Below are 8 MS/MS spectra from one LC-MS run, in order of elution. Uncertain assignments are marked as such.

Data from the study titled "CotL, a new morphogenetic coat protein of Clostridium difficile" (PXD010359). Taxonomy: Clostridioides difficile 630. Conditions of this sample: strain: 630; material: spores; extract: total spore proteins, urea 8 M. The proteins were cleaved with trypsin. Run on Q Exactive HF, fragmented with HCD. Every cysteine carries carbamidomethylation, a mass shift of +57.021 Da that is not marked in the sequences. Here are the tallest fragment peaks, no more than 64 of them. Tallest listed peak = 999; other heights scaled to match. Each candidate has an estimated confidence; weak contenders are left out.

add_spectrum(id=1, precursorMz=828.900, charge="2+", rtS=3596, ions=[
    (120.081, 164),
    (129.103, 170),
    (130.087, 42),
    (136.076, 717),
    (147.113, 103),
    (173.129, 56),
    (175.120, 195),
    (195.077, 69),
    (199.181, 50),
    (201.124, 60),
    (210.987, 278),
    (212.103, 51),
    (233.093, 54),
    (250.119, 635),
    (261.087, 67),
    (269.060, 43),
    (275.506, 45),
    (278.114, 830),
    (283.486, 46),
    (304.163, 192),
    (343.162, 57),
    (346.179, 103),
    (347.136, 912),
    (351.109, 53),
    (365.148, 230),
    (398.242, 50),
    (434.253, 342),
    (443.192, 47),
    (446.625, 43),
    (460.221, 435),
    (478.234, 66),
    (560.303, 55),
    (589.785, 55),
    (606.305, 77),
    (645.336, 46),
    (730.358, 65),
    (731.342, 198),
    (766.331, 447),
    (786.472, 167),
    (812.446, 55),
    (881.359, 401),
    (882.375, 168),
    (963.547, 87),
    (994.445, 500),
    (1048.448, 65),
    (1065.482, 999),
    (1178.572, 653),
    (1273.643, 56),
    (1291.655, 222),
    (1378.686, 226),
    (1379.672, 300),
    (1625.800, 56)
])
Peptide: NYSLIALDCGDKMR selected as M+1 (leaning, 65%); alternatively NYSIIALDCGDKMR selected as M+1 (doubtful, 35%)
The sequence fits with Ile and with Leu.
What each peak is for the leading candidate:
136.08  Y immonium
173.13  int SL-CO
175.12  y1
201.12  int SL
250.12  a2
261.09  b2-NH3
278.11  b2
347.14  b3-H2O
365.15  b3
434.25  y3
460.22  b4-H2O
478.23  b4
589.79  y10++
606.31  y5
645.34  b6-NH3
766.33  y6
881.36  y7
994.45  y8
1048.45  y9-NH3
1065.48  y9
1178.57  y10
1273.64  y11-H2O
1291.66  y11
1378.69  y12

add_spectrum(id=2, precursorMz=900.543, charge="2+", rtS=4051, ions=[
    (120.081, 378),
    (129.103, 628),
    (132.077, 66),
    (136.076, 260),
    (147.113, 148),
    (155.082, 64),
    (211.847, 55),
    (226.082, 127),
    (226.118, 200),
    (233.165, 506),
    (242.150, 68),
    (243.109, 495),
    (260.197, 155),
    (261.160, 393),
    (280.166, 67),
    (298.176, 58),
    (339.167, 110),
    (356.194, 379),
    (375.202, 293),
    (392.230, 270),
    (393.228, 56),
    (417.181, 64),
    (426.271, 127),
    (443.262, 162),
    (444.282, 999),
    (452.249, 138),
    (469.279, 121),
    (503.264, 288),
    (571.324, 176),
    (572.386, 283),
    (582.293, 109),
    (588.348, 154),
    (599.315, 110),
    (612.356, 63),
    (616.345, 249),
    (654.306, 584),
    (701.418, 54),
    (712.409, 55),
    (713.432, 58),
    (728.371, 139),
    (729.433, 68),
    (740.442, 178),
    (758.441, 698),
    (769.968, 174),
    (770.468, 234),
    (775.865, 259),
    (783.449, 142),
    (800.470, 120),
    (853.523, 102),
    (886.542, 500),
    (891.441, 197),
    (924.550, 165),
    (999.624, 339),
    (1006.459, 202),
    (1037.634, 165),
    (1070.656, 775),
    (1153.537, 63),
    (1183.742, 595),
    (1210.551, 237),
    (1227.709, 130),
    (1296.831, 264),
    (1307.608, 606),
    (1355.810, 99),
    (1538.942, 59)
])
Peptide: FLNQLLALKGEKPSLK selected as M+1 (confident, 99%)
Formula: C84H143N21O22
Share of listed intensity explained: 70%
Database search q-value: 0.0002
From protein: Peroxiredoxin (cotE, Q18BV5)
Residues: 422-437
Stretches of unproven order: F1-L2, P13-S14
What each peak is:
120.08  F immonium
129.10  y1-H2O
147.11  y1
233.17  a2
242.15  int QL
243.11  int NQ
260.20  y2
261.16  b2
280.17  int PSL-H2O
298.18  int PSL
356.19  int LNQ
375.20  b3
426.27  y4-H2O
443.26  int KGEK
444.28  y4
469.28  int LNQL
503.26  b4
572.39  y5
588.35  a5
599.32  b5-NH3
616.35  b5
701.42  y6
712.41  b6-NH3
729.43  b6
740.44  y7-H2O
758.44  y7
769.97  y14++
770.47  y14++ 13C
783.45  b7-NH3
800.47  b7
886.54  y8
999.62  y9
1070.66  y10
1183.74  y11
1227.71  b11
1296.83  y12
1355.81  b12
1538.94  y14

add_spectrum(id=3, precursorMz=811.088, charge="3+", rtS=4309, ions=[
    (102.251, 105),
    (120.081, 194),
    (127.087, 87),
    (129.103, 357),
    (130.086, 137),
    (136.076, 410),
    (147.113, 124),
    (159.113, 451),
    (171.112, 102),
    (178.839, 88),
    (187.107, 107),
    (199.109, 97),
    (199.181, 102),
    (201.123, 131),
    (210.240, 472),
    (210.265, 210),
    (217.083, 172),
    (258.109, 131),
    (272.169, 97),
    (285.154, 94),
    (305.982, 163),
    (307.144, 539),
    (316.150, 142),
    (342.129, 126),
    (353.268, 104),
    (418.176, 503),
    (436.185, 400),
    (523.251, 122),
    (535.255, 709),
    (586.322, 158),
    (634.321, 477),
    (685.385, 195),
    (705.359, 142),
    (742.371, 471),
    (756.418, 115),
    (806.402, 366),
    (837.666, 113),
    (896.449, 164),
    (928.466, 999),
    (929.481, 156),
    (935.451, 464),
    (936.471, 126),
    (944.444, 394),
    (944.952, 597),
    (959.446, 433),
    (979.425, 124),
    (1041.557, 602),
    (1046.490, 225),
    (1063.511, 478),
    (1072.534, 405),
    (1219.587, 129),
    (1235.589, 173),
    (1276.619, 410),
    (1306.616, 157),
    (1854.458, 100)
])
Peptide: SVGDKVVAGDIIGGVQETAVVECK selected as M+1 (confident, 99%)
Formula: C103H176N28O37S
Share of listed intensity explained: 58%
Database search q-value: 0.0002
From protein: V-type ATP synthase alpha chain (atpA, Q184E7)
Residues: 124-147
Stretches of unproven order: S1-V2, G3-V6, G9-D10, G14-V15
What each peak is:
129.10  y1-H2O
130.09  y1-NH3
147.11  y1
159.11  a2
171.11  int VA
187.11  b2
258.11  int QE
285.15  b6-NH3++
307.14  y2
418.18  y3-H2O
436.19  y3
523.25  y9-H2O++
535.26  y4
586.32  b6
634.32  y5
685.39  b7
705.36  y6
756.42  b8
806.40  y7
928.47  b10
935.45  y8
1041.56  b11
1046.49  y9-NH3
1063.51  y9
1219.59  y11
1276.62  y12

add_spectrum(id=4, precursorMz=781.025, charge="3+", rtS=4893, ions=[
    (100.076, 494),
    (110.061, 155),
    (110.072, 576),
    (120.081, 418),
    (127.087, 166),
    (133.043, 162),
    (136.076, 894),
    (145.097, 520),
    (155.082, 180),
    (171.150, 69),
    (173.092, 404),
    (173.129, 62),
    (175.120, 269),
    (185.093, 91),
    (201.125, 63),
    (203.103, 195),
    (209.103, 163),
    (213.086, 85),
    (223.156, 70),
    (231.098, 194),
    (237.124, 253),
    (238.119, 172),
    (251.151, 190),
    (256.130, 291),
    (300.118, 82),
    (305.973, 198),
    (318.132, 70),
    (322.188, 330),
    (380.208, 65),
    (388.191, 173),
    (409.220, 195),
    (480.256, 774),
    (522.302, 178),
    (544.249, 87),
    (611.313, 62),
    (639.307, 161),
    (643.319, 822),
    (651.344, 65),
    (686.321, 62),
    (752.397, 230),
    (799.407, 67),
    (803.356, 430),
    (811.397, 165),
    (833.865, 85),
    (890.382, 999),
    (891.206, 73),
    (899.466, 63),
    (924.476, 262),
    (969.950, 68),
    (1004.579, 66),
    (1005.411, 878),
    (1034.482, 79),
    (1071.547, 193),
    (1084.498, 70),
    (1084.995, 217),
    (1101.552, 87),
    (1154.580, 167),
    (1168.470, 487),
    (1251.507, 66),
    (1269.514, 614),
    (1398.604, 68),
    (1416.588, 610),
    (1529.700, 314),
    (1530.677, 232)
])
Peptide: ATTESLAHLFTYDSCYGTFR selected as M+1 (confident, 99%)
Formula: C104H150N26O34S
Share of listed intensity explained: 77%
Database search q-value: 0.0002
From protein: Glyceraldehyde-3-phosphate dehydrogenase (gapB, Q186X6)
Residues: 38-57
Stretches of unproven order: A1-T2, T3-A7, G17-T18
What each peak is:
110.07  H immonium
120.08  F immonium
133.04  C(cam) immonium
136.08  Y immonium
145.10  a2
155.08  b2-H2O
173.09  b2
173.13  int SL-CO
175.12  y1
185.09  int TT-H2O
201.13  int SL
203.10  int TT
209.10  int AH
213.09  int TE-H2O
223.16  int HL-CO
231.10  int TE
251.15  int HL
256.13  b3-H2O
300.12  int TES-H2O
318.13  int TES
322.19  y2
409.22  int SLAH
480.26  y4
643.32  y5
803.36  y6
811.40  b8
833.87  y13++
890.38  y7
924.48  b9
1005.41  y8
1071.55  b10
1084.50  y18++
1085.00  y18++ 13C
1154.58  b11-H2O
1168.47  y9
1251.51  y10-H2O
1269.51  y10
1416.59  y11

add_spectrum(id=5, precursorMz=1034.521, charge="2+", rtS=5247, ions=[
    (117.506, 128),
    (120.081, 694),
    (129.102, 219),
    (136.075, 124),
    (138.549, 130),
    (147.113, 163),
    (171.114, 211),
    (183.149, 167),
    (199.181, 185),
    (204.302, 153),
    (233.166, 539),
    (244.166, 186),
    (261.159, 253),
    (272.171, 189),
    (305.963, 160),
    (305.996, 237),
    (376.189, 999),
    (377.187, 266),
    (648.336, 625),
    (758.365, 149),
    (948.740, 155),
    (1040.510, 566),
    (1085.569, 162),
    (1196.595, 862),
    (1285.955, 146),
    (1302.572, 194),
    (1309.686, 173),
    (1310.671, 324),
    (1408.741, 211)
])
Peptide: IIEDGMVIGVSGFTPSGYPK selected as M+1 (fairly confident, 90%)
Formula: C94H147N21O29S
Share of listed intensity explained: 51%
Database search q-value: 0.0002
From protein: Succinyl-CoA:coenzyme A transferase (cat1, Q185L6)
Residues: 32-51
Stretches of unproven order: I1-M6, G9-V10, S11-T14, P15-Y18
What each peak is:
120.08  F immonium
129.10  y1-H2O
136.08  Y immonium
147.11  y1
171.11  int IG
199.18  a2
244.17  y2
648.34  y6
758.37  b7
1040.51  y10
1196.60  y12
1309.69  y13
1408.74  y14

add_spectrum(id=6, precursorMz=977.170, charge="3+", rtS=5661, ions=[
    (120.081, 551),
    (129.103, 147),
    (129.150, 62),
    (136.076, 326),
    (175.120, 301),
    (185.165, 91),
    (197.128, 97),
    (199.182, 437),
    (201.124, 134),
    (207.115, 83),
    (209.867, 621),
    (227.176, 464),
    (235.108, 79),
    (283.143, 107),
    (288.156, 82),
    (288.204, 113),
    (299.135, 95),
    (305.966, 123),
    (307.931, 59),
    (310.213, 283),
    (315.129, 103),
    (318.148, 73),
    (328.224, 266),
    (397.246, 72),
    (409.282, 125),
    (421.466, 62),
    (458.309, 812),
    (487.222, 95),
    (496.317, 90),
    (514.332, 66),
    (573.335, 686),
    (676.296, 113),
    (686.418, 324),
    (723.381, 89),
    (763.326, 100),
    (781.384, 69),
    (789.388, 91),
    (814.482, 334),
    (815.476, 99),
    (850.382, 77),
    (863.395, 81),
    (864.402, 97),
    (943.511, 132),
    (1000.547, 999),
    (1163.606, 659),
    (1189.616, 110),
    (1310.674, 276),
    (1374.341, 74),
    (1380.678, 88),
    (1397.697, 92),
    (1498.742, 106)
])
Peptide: IITVSPTYANEIQTSFYGEQLDGLLR selected as M+1 (fairly confident, 95%)
Formula: C132H206N32O43
Share of listed intensity explained: 77%
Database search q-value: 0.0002
From protein: Glycogen synthase (glgA, Q18A79)
Residues: 215-240
Stretches of unproven order: V4-S5, P6-E11, I12-Q13, G23-L24
What each peak is:
120.08  F immonium
136.08  Y immonium
175.12  y1
199.18  a2
201.12  int TV
207.12  int YA-CO
227.18  b2
235.11  int YA
288.16  int TVS
288.20  y2
310.21  b3-H2O
315.13  int ANE
328.22  b3
409.28  b4-H2O
458.31  y4
496.32  b5-H2O
514.33  b5
573.34  y5
676.30  int PTYANE
686.42  y6
814.48  y7
943.51  y8
1000.55  y9
1163.61  y10
1189.62  b11
1310.67  y11
1380.68  y12-NH3
1397.70  y12
1498.74  y13

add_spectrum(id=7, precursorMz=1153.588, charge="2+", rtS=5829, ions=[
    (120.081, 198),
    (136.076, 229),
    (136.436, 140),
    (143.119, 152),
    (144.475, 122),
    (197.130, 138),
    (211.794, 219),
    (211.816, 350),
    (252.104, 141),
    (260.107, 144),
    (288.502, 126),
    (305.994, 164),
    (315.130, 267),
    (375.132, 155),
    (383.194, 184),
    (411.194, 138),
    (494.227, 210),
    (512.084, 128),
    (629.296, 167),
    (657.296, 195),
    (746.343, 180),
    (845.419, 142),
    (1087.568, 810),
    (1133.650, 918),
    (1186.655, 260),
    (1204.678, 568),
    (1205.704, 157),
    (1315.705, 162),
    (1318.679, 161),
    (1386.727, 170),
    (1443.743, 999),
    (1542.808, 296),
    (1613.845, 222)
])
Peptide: QEGITYAVGAEVPCVVLNVMR selected as M+1 (fairly confident, 90%)
Formula: C100H165N27O31S2
Share of listed intensity explained: 48%
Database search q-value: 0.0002
From protein: Ferredoxin/flavodoxin oxidoreductase,alpha subunit (CD630_01160, Q18CK8)
Residues: 86-106
Stretches of unproven order: Q1-G3, I4-Y6, P13-R21
What each peak is:
136.08  Y immonium
197.13  int VP
260.11  int CV
315.13  b3
411.19  b4-NH3
746.34  b7-NH3
845.42  b8-NH3
1087.57  y9
1186.66  y10
1315.71  y11
1386.73  y12
1443.74  y13
1542.81  y14
1613.85  y15

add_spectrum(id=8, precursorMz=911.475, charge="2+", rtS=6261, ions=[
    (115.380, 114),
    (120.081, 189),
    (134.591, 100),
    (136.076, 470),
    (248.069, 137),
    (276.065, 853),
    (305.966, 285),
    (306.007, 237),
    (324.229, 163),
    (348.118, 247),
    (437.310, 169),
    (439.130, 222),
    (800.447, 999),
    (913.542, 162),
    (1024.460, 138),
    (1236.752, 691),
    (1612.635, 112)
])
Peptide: N[Deamidated]CYFPLLIPESLLNK (leaning, 70%)
What each peak is:
120.08  F immonium
136.08  Y immonium
248.07  a2
276.07  b2
324.23  int PLL
437.31  int PLLI
439.13  b3
800.45  y7
913.54  y8
1236.75  y11